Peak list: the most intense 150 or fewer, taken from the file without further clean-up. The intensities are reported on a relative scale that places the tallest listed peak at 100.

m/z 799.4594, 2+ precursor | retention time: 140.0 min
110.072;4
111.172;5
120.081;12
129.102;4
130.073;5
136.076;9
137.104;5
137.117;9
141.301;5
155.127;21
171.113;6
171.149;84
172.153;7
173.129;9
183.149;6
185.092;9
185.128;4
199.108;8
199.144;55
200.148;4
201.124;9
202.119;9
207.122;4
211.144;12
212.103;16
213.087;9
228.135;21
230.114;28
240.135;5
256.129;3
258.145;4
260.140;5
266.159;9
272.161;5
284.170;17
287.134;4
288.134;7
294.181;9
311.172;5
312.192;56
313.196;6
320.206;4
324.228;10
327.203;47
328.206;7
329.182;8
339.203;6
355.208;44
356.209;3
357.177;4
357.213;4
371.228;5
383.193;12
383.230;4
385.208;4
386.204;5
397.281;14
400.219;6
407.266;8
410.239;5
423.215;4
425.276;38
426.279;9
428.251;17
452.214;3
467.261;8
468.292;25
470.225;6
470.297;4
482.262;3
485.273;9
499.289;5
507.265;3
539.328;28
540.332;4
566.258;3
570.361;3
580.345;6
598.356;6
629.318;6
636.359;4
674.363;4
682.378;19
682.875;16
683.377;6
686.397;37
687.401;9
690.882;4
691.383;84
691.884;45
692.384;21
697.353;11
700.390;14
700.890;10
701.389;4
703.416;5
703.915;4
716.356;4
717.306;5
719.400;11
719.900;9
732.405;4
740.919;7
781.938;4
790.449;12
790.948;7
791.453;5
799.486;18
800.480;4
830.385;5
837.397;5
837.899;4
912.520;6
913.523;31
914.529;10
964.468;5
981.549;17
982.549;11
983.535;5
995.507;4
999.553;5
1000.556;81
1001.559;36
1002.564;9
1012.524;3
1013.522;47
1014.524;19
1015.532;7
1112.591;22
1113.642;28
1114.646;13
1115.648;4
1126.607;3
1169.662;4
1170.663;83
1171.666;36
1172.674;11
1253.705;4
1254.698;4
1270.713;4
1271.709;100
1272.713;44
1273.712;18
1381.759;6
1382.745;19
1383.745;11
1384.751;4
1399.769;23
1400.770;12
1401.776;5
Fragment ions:
155.127	y1
284.170	y2
355.208	y3
468.292	y4
539.328	y5
686.397	y6
913.523	y8
1000.556	y9
1113.642	y10
1170.663	y11
1271.709	y12
636.359	y12++
1399.769	y13
700.390	y13++
199.144	b2
327.203	b3
428.251	b4
485.273	b5
598.356	b6
912.520	b9
137.117	y1-H2O
266.159	y2-H2O
983.535	y9-NH3
1253.705	y12-H2O
1381.759	y13-H2O
1382.745	y13-NH3
691.383	y13-H2O++
740.919	y14-H2O++
410.239	b4-H2O
467.261	b5-H2O
580.345	b6-H2O
171.149	a2
570.361	a6
790.449	precursor-H2O++
171.113	int. GL
173.129	int. LS-CO
185.128	int. AL
201.124	int. LS
202.119	int. QT-CO
212.103	int. QT-H2O
228.135	int. VQ
230.114	int. QT
240.135	int. GLS-H2O
258.145	int. GLS
272.161	int. TGL
287.134	int. QTG
311.172	int. VQT-H2O
329.182	int. VQT
385.208	int. ALAE
386.204	int. VQTG
400.219	int. QTGL
120.081	imm F
172.153	a2 M+1
200.148	b2 M+1
328.206	b3 M+1
356.209	y3 M+1
540.332	y5 M+1
687.401	y6 M+1
691.884	y13-H2O++ M+1
692.384	y13-H2O++ M+2
700.890	y13++ M+1
701.389	y13++ M+2
790.948	precursor-H2O++ M+1
791.453	precursor-H2O++ M+2
914.529	y8 M+1
1001.559	y9 M+1
1002.564	y9 M+2
1114.646	y10 M+1
1115.648	y10 M+2
1171.666	y11 M+1
1172.674	y11 M+2
1254.698	y12-H2O M+1
1272.713	y12 M+1
1273.712	y12 M+2
1383.745	y13-NH3 M+1
1384.751	y13-NH3 M+2
1400.770	y13 M+1
1401.776	y13 M+2
Best candidate: VVQTGLSNLFALAEK(+8.01)
Match confidence: 0.99
Molecular formula: C66[13C]6H120N16[15N]2O22 | Intensity explained: 70% | Backbone bonds with an ion: 12 of 14 | Species: Drosophila melanogaster | Measured neutral mass: 1596.904 Da | Residues the ladder does not order: N8-L9

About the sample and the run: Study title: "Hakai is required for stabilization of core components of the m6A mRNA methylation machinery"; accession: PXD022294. Sample origin: Drosophila melanogaster. Sample conditions: strain: S2R+; material: cells; silac mix: Hakai knockdown (heavy) vs lacZ control knockdown (light), forward. Protein digestion was performed with trypsin. Instrument: Q Exactive Plus (fragmentation by HCD).